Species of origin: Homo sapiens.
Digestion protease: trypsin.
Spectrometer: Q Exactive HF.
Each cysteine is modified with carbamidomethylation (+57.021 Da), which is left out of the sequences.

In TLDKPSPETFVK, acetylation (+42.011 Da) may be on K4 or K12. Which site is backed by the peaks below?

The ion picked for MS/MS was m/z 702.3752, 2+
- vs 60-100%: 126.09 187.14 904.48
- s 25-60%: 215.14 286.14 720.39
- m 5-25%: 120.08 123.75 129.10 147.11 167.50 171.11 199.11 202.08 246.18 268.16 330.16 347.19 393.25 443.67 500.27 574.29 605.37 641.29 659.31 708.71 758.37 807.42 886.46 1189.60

Modified at K4: TLDK(+42.01)PSPETFVK. On the basis of y6 at 720.39, y7 at 807.42 and y8 at 904.48, the site that fits is K4, not K12.

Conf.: 99%
Peak labels:
- Imm-F, 120.08
- Imm-K(ac)-NH3, 126.09
- y1-H2O, 129.10
- y1, 147.11
- a2, 187.14
- b2, 215.14
- y2, 246.18
- int(DK(+42.01)), 286.14
- b3, 330.16
- y3, 393.25
- b4, 500.27
- int(PETFV), 574.29
- int(PSPETF), 659.31
- y6, 720.39
- y7, 807.42
- y8-H2O, 886.46
- y8, 904.48
- y10, 1189.60